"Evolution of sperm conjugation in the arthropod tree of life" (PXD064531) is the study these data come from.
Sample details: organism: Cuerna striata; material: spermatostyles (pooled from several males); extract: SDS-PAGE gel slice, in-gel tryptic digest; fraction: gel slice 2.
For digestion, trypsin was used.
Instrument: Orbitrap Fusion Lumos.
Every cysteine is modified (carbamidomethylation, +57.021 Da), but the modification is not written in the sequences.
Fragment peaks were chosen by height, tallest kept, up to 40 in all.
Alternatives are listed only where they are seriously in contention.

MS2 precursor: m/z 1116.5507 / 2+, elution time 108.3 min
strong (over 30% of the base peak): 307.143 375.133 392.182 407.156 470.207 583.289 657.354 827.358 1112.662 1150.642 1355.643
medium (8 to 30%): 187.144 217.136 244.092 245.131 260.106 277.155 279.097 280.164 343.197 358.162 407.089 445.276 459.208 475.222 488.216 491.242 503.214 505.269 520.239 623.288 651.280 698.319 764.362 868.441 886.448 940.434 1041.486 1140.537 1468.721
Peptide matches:
- IMQDYLIGGTVTLEDLYCK (0.99)
PTMs: only the fixed ones | Elemental formula: C99H158N22O32S2 | Matched intensity: 70% | Cleavages seen: 12 of 18 | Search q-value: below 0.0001
Peak annotations:
1355.643 → y12
392.182 → internal DYL
307.143 → y2
470.207 → y3
375.133 → internal MQD
407.156 → internal QDY
827.358 → y6
583.289 → y4
1468.721 → y13
279.097 → internal DY
698.319 → y5
244.092 → internal QD
651.280 → b5
1041.486 → y8
520.239 → internal QDYL
217.136 → a2
488.216 → b4
623.288 → a5
277.155 → internal YL
260.106 → internal MQ
358.162 → internal LED
940.434 → y7
764.362 → b6
459.208 → internal TLED
245.131 → b2